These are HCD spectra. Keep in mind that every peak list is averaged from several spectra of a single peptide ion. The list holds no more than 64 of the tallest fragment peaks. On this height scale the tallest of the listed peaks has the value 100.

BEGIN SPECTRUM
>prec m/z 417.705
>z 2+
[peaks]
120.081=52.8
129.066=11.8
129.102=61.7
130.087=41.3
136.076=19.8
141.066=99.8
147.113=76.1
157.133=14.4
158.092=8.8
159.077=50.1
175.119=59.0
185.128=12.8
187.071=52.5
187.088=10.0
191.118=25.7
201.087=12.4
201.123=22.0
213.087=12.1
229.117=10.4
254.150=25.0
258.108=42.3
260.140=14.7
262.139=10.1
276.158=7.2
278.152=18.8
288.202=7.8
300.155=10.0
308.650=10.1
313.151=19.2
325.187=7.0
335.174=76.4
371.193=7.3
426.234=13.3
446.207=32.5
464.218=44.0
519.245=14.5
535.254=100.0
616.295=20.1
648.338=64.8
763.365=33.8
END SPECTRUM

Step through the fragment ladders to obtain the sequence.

In neutral form, the 2+ precursor at m/z 417.705 has a mass of 833.395 Da.

y ladder (C-terminus first), start = water + proton (19.018):
y1 147.113: +128.095 = K
y2 278.152: +131.039 = M
y3 335.174: +57.022 = G
y4 464.218: +129.044 = E
y5 535.254: +71.036 = A
y6 648.338: +113.084 = L/I
y7 763.365: +115.027 = D
From: last y ion; to: whole peptide (MH+); difference: 71.04 = A

b ions in order from the N-terminus, measured from a proton (1.007):
b ion 187.071: +186.064 = a gap that may be W, or A + D, or E + G (this step gives no order)
b ion 300.155: +113.084 = L/I
b ion 371.193: +71.038 = A

Peptide matched to the spectrum: ADLAEGMK, computed mass 833.395 Da. The mass differences alone cannot distinguish L from I.

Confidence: 0.99
What each peak is: y(1) 147.11, y(2) 278.15, y(3) 335.17, y(4) 464.22, y(5) 535.25, y(6) 648.34, y(7) 763.37, b(2) 187.07, b(3) 300.16, b(4) 371.19, y(1)-H2O 129.10, y(1)-NH3 130.09, y(2)-H2O 260.14, y(4)-H2O 446.21, a(2) 159.08, internal LA-CO 157.13, internal LA 185.13, internal AE 201.09, internal DL-CO 201.12, internal DL 229.12, internal AEG 258.11